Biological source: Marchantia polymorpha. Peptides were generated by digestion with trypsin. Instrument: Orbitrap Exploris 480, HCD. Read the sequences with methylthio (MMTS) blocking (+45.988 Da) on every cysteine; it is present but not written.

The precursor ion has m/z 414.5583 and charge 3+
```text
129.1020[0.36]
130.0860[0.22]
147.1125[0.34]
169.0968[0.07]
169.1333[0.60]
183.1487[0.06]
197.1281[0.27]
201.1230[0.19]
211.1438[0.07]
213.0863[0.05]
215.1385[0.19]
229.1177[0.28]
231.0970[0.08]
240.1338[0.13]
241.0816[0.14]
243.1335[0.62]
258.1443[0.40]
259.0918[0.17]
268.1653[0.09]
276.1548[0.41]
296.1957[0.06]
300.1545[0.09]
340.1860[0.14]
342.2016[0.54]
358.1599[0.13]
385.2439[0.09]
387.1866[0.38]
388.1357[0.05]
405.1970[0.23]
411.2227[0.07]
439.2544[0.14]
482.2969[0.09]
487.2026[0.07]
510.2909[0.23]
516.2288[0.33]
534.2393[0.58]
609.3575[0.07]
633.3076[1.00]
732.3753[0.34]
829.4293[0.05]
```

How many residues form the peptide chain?
The peptide is 11 residues long.

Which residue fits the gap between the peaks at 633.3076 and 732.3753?
Between the peaks lies a gap of 99.0677, matching valine (V), for which the residue mass is 99.0684.

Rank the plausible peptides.
LEVAPVVEEEK - 99%

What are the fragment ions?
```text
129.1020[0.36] y1-H2O
130.0860[0.22] y1-NH3
147.1125[0.34] y1
169.0968[0.07] int. AP
169.1333[0.60] int. PV-CO
183.1487[0.06] n/a
197.1281[0.27] int. PV
201.1230[0.19] int. EV-CO
211.1438[0.07] n/a
213.0863[0.05] n/a
215.1385[0.19] a2
229.1177[0.28] int. EV
231.0970[0.08] int. EE-CO
240.1338[0.13] n/a
241.0816[0.14] int. EE-H2O
243.1335[0.62] b2
258.1443[0.40] y2-H2O
259.0918[0.17] int. EE
268.1653[0.09] int. VAP
276.1548[0.41] y2
296.1957[0.06] int. PVV
300.1545[0.09] int. EVA
340.1860[0.14] n/a
342.2016[0.54] b3
358.1599[0.13] int. VEE
385.2439[0.09] n/a
387.1866[0.38] y3-H2O
388.1357[0.05] int. EEE
405.1970[0.23] y3
411.2227[0.07] n/a
439.2544[0.14] n/a
482.2969[0.09] a5
487.2026[0.07] int. VEEE
510.2909[0.23] b5
516.2288[0.33] y4-H2O
534.2393[0.58] y4
609.3575[0.07] b6
633.3076[1.00] y5
732.3753[0.34] y6
829.4293[0.05] y7
```

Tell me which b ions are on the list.
b2, b3, b5 and b6.

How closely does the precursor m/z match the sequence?
Theory gives m/z 414.5590; the error is then -1.6 ppm.

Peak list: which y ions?
y1, y2, y3, y4, y5, y6 and y7.

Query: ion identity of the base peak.
m/z 633.3076 = y5; the last 5 residues (VEEEK), charge 1+.